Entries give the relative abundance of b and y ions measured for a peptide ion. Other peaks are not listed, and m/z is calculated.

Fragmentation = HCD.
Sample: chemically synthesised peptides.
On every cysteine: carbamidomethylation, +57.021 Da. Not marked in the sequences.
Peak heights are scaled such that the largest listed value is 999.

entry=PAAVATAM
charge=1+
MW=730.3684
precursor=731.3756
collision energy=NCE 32
#,m/e,RA,assignment
1,150.058,20,y1
2,169.097,250,b2
3,221.095,30,y2
4,240.134,999,b3
5,322.143,30,y3
6,339.203,539,b4
7,393.180,20,y4
8,410.240,310,b5
9,492.249,20,y5
10,511.287,110,b6
11,582.325,50,b7

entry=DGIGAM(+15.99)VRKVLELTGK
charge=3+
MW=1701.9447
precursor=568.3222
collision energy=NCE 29
#,m/e,RA,assignment
1,147.113,20,y1
2,173.056,20,b2
3,204.134,20,y2
4,286.140,50,b3
5,305.182,20,y3
6,418.266,20,y4
7,571.866,10,y10^2
8,645.384,40,y11^2
9,660.393,20,y6
10,680.903,80,y12^2
11,709.413,999,y13^2
12,759.461,10,y7
13,765.955,60,y14^2
14,794.466,10,y15^2

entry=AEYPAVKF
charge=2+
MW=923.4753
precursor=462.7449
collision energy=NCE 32
#,m/e,RA,assignment
1,166.086,100,y1
2,201.087,929,b2
3,281.173,370,y5^2
4,294.181,619,y2
5,362.705,130,y6^2
6,364.150,50,b3
7,393.250,190,y3
8,461.203,20,b4
9,464.287,170,y4
10,561.340,999,y5
11,724.403,330,y6
12,853.445,30,y7

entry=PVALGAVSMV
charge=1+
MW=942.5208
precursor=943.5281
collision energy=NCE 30
#,m/e,RA,assignment
1,197.128,250,b2
2,268.166,769,b3
3,336.159,30,y3
4,381.250,290,b4
5,438.271,240,b5
6,509.308,999,b6
7,608.377,350,b7
8,676.370,60,y7
9,695.409,180,b8
10,747.407,30,y8
11,826.449,60,b9

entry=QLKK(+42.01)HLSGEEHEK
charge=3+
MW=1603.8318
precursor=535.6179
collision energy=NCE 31
#,m/e,RA,assignment
1,147.113,220,y1
2,242.150,20,b2
3,276.155,140,y2
4,339.208,40,b5^2
5,395.750,20,b6^2
6,408.180,80,y7^2
7,413.214,140,y3
8,464.722,170,y8^2
9,533.252,150,y9^2
10,542.257,100,y4
11,618.304,130,y10^2
12,665.349,40,b11^2
13,671.299,40,y5
14,677.409,40,b5
15,682.352,370,y11^2
16,728.321,410,y6
17,729.870,170,b12^2
18,738.894,130,y12^2
19,815.353,999,y7
20,928.437,250,y8
21,1065.496,30,y9

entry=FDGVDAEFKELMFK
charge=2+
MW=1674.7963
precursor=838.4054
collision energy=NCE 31
#,m/e,RA,assignment
1,147.113,440,y1
2,263.103,509,b2
3,294.181,559,y2
4,320.124,969,b3
5,419.193,70,b4
6,425.222,270,y3
7,534.219,130,b5
8,538.306,250,y4
9,571.799,180,y9^2
10,605.257,60,b6
11,629.313,400,y10^2
12,667.348,230,y5
13,678.847,110,y11^2
14,707.358,809,y12^2
15,734.299,170,b7
16,764.871,390,y13^2
17,795.443,250,y6
18,881.368,70,b8
19,942.512,519,y7
20,1071.554,390,y8
21,1138.505,130,b10
22,1142.591,490,y9
23,1251.589,210,b11
24,1257.618,999,y10
25,1382.630,130,b12
26,1413.708,140,y12
27,1528.735,70,y13
28,1529.698,90,b13

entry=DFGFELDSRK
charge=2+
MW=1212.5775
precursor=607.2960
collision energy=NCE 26
#,m/e,RA,assignment
1,147.113,40,y1
2,263.103,350,b2
3,303.214,20,y2
4,320.124,569,b3
5,374.203,50,y6^2
6,390.246,340,y3
7,447.738,240,y7^2
8,467.193,130,b4
9,476.248,999,y8^2
10,505.273,300,y4
11,549.783,909,y9^2
12,596.235,130,b5
13,618.357,519,y5
14,709.319,50,b6
15,747.400,699,y6
16,824.346,40,b7
17,894.468,170,y7
18,951.489,599,y8
19,1067.479,40,b9

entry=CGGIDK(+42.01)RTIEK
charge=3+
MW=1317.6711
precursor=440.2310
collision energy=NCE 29
#,m/e,RA,assignment
1,147.113,450,y1
2,218.059,110,b2
3,275.081,180,b3
4,276.155,140,y2
5,408.751,859,y6^2
6,465.727,60,b8^2
7,466.264,619,y7^2
8,490.287,20,y4
9,503.192,70,b5
10,522.806,160,y8^2
11,551.317,619,y9^2
12,579.828,999,y10^2
13,816.494,30,y6
14,931.521,80,y7

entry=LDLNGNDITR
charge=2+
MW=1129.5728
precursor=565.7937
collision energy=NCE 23
#,m/e,RA,assignment
1,175.119,111,y1
2,229.118,708,b2
3,276.167,208,y2
4,342.202,264,b3
5,389.251,111,y3
6,395.196,55,y7^2
7,451.738,930,y8^2
8,456.245,180,b4
9,504.278,139,y4
10,509.252,97,y9^2
11,513.267,28,b5
12,618.321,153,y5
13,627.310,28,b6
14,675.342,860,y6
15,742.337,28,b7
16,789.385,999,y7
17,855.421,28,b8
18,902.469,527,y8
19,1017.496,278,y9